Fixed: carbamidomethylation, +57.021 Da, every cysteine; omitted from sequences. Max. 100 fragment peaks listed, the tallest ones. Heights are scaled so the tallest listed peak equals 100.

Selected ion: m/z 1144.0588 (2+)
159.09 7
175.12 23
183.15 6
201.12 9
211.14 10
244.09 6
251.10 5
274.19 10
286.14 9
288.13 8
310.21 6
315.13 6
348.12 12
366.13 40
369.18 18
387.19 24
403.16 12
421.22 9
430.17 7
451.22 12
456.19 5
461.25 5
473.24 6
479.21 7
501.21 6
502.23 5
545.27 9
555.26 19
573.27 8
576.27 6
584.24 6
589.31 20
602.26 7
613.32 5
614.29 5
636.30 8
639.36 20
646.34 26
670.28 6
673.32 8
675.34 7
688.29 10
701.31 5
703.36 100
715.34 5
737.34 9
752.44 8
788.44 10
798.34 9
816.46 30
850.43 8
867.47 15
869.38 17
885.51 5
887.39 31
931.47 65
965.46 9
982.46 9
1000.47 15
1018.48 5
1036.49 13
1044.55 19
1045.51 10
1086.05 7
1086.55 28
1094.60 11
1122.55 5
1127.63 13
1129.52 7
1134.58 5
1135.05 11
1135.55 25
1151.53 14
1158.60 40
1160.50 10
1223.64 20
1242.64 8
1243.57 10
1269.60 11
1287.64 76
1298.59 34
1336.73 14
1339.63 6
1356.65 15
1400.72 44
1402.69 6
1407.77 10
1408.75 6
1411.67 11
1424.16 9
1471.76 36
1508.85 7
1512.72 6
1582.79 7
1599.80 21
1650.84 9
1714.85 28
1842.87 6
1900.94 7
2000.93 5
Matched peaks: y1 (175.12), y2 (274.19), y3 (421.22), y5 (589.31), y6 (646.34), y7 (703.36), y9 (931.47), y10 (1044.55), y11 (1158.60), y12 (1287.64), y13 (1400.72), y14 (1471.76), y16 (1714.85), y17 (1900.94), b3 (286.14), b4 (387.19), b5 (573.27), b6 (688.29), b8 (887.39), b9 (1000.47), b10 (1129.52), b12 (1356.65), y7-CH4SO (639.36), y8-CH4SO (752.44), y9-CH4SO (867.47), y11-CH4SO (1094.60), y12-CH4SO (1223.64), y13-CH4SO (1336.73), y14-CH4SO (1407.77), y15-NH3 (1582.79), y16-CH4SO (1650.84), b4-H2O (369.18), b5-H2O (555.26), b6-H2O (670.28), b7-H2O (798.34), b8-H2O (869.38), b9-H2O (982.46), b12-NH3 (1339.63), a5 (545.27), prec-H2O++ (1135.05), prec-NH3++ (1135.55), internal VT (201.12), internal DQ (244.09), internal TW (288.13), internal DQA (315.13), internal TWD (403.16), internal WDQ (430.17), internal DVTW (502.23), imm. W (159.09)
Candidate sequences:
1) ADVTWDQAIENIDIGGPAM(ox)VR	99%
Modifications: oxidation on M19 | Theoretical neutral mass: 2286.0950 Da | Precursor error: +3.5 ppm | Explained intensity: 65% | Cleavages seen: 16 of 20 | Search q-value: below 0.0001 | Observed mass: 2286.103 Da

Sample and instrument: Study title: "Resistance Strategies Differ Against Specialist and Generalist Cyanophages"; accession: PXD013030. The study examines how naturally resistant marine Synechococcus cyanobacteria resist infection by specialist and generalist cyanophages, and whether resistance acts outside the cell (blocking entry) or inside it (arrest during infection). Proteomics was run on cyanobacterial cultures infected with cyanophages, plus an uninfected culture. Recorded for this sample: organism: Synechococcus; treatment: cyanophage infection. Proteins were subjected to digestion with trypsin. Instrument used: Q Exactive. Fragmentation used: HCD.